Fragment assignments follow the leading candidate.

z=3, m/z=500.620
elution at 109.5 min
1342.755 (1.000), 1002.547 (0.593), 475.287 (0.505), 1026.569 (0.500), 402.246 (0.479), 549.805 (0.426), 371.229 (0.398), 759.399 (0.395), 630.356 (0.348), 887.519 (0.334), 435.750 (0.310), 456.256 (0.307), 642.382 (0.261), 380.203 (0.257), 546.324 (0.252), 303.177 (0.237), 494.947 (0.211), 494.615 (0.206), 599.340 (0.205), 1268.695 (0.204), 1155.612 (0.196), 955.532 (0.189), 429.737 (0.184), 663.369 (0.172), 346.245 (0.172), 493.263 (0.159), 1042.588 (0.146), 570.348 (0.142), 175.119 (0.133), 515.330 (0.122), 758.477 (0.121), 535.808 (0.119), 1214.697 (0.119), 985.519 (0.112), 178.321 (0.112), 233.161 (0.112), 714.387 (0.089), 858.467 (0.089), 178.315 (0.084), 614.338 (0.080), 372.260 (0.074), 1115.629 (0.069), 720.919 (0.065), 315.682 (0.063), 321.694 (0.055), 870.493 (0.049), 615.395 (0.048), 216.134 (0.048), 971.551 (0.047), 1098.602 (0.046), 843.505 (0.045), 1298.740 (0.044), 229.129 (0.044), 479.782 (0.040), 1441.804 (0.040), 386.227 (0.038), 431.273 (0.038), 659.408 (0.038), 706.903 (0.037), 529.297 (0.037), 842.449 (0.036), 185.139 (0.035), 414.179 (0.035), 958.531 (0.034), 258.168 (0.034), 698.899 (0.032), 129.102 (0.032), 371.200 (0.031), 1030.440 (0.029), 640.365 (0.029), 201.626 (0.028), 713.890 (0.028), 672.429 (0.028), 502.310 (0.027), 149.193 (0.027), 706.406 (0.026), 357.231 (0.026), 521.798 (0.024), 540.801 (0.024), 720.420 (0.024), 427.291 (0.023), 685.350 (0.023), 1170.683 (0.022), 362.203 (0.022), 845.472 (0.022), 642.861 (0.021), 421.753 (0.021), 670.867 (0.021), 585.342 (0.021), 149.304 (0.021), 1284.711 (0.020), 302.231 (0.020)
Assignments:
- y1, 175.119
- y2, 303.177
- y3, 402.246
- y3²⁺, 201.626
- y4, 515.330
- y4²⁺, 258.168
- y5, 630.356
- y5²⁺, 315.682
- y6, 759.399
- y6²⁺, 380.203
- y7, 858.467
- y7²⁺, 429.737
- y8, 971.551
- y9, 1042.588
- y9²⁺, 521.798
- y11, 1284.711
- y11²⁺, 642.861
- y12²⁺, 706.903
- z3, 386.227
- z5, 614.338
- z7, 842.449
- z8, 955.532
- z9, 1026.569
- z10, 1155.612
- z11, 1268.695
- z12²⁺, 698.899
- b2, 216.134
- b5, 529.297
- b6, 642.382
- b6²⁺, 321.694
- b7²⁺, 371.229
- b8, 870.493
- b8²⁺, 435.750
- b9, 985.519
- b9²⁺, 493.263
- b10, 1098.602
- b10²⁺, 549.805
- b11²⁺, 599.340
- b12²⁺, 663.369
- c2, 233.161
- c3, 346.245
- c4, 475.287
- c5, 546.324
- c6, 659.408
- c7, 758.477
- c8, 887.519
- c9, 1002.547
- c10, 1115.629
- c11, 1214.697
- c12, 1342.755
- y6-H2O²⁺, 371.200
- b10-H2O²⁺, 540.801
- p-H2O³⁺, 494.615
- p-NH3³⁺, 494.947
Peptide: SKLEALVEDLVQR (secure)
Modified residues: none | Formula: C65H114N18O22 | Calculated mass: 1498.8355 Da | Intensity explained: 84%

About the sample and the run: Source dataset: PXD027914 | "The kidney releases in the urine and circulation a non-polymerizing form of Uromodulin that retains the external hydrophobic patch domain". Sample conditions: organism: Homo sapiens; method: Orbitrap Fusion Lumos, trypsin digest, EThcD. The proteins underwent trypsin digestion. Fragmentation mode: EThcD.